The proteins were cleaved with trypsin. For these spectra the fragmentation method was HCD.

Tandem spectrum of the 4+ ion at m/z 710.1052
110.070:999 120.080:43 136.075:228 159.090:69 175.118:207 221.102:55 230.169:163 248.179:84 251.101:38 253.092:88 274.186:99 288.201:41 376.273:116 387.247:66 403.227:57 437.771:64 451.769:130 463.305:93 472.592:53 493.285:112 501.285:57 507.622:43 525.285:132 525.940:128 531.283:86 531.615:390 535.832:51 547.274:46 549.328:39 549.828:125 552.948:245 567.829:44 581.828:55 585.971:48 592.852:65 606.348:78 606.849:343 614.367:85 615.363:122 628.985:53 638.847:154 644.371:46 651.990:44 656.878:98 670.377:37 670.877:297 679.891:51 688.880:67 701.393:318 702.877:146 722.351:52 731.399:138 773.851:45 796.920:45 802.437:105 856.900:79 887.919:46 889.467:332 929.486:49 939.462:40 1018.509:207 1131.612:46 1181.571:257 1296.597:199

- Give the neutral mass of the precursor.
  2836.392 Da = 4 × (m/z − 1.00728).

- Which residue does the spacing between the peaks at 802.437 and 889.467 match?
  Difference 87.030, in line with serine (S) (residue mass 87.032).

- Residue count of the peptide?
  20 amino acid residues.

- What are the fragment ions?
  y1 +R 175.118 | y2 +V 274.186 | y3 +E 403.227 | y4 +Q 531.283 | y5 +L 644.371 | y6 +S 731.399 | y7 +A 802.437 | y8 +S 889.467 | y9 +E 1018.509 | y10 +Y 1181.571 | y11 +D 1296.597 | b3++ +[+229.1629]-GK[+229.1629]E 387.247 | b4++ +E 451.769 | b5++ +M[+15.9949] 525.285 | b6++ +L 581.828 | b7++ +N 638.847 | b8++ +Q 702.877 | b10+++ +HD 552.948 | int(HD) 253.092 | imm(H) 110.070 | imm(Y) 136.075 | intact tag 230.169

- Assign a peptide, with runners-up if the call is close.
  [+229.1629]-GK[+229.1629]EEM[+15.9949]LNQHDYESASLQEVR, 99%

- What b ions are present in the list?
  b3, b4, b5, b6, b7, b8 and b10.

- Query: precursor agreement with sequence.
  The theoretical value, m/z 710.1090, yields a relative error of -5.3 ppm.